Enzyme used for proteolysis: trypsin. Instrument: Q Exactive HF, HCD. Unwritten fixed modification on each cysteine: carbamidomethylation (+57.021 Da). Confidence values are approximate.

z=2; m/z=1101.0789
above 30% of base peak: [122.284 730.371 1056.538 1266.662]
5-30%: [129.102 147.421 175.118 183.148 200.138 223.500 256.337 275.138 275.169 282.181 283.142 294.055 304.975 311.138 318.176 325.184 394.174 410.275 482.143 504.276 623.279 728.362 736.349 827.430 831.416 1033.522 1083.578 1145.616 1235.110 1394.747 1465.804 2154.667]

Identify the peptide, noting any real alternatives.
FYTNPIAKPIPQTPESVGNK
Confidence in the match: 99%

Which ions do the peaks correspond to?
1056.538 y10; 1266.662 y12; 730.371 y7; 318.176 y3; 1145.616 b10; 410.275 int. PIAK; 311.138 b2; 129.102 y1-H2O; 831.416 y8; 1394.747 y13; 325.184 int. NPI; 282.181 int. PIA; 283.142 a2; 200.138 int. AK; 504.276 y5; 1465.804 y14; 623.279 b5; 394.174 b3-H2O

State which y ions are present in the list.
y3, y5, y7, y8, y10, y12, y13 and y14.

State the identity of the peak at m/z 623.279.
Ion: b5. m/z: 623.279. Corresponds to the first 5 residues (FYTNP), charge 1+.